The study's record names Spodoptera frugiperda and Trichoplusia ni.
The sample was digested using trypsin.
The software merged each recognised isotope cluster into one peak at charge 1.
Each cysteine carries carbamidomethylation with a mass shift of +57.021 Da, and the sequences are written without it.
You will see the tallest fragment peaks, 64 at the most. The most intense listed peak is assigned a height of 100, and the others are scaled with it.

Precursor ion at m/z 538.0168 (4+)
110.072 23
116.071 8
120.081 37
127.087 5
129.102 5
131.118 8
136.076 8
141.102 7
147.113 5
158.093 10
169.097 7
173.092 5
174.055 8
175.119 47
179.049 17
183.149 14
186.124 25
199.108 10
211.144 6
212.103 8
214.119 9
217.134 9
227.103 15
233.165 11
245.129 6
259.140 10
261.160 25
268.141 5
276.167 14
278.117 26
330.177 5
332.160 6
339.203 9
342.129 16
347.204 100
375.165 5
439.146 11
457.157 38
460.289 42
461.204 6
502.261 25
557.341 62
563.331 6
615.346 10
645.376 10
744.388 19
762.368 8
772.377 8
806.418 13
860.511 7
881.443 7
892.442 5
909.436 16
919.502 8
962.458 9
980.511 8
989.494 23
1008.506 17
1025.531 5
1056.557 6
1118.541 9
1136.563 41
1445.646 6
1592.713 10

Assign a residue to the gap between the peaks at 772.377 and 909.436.
Gap 137.059: histidine (H), residue mass 137.059.

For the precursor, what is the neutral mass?
Taking the proton mass 1.00728 off the m/z and then multiplying by 4 gives 2148.038 Da.

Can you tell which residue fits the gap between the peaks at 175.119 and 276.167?
Subtraction gives 101.048, which matches the residue mass of threonine (T) (101.048).

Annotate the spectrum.
110.07 (imm(H)), 120.08 (imm(F)), 136.08 (imm(Y)), 158.09 (y1-NH3+), 173.09 (int AT), 175.12 (y1+), 183.15 (int PL-CO), 199.11 (int PE-CO), 211.14 (int PL), 212.10 (int PN), 217.13 (a2+), 227.10 (int PE), 245.13 (b2+), 259.14 (y2-NH3+), 276.17 (y2+), 330.18 (y3-NH3+), 342.13 (int PED), 347.20 (y3+), 375.17 (int PNY), 457.16 (int PEDD), 460.29 (y4+), 557.34 (y5+), 744.39 (a6+), 762.37 (int PNYLHH), 772.38 (b6+), 881.44 (a7+), 909.44 (b7+), 980.51 (a8+), 1008.51 (b8+), 1136.56 (b9+), 1592.71 (b13+)

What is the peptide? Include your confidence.
FPNYLHHVQPEDDPLATR
How sure: firm, 99%
Other contenders: -

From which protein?
RNA-binding protein spenito (LOC118265962, A0A2H1VB60, Spodoptera frugiperda), residues 280 to 297; number of other genes with the same peptide: 1.

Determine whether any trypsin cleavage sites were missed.
Missed cleavages: none.

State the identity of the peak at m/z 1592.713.
The m/z 1592.713 peak is b13+, meaning the first 13 residues (FPNYLHHVQPEDD), charge 1+.

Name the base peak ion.
Assignment for m/z 347.204: y3+, i.e. the last 3 residues (ATR), charge 1+.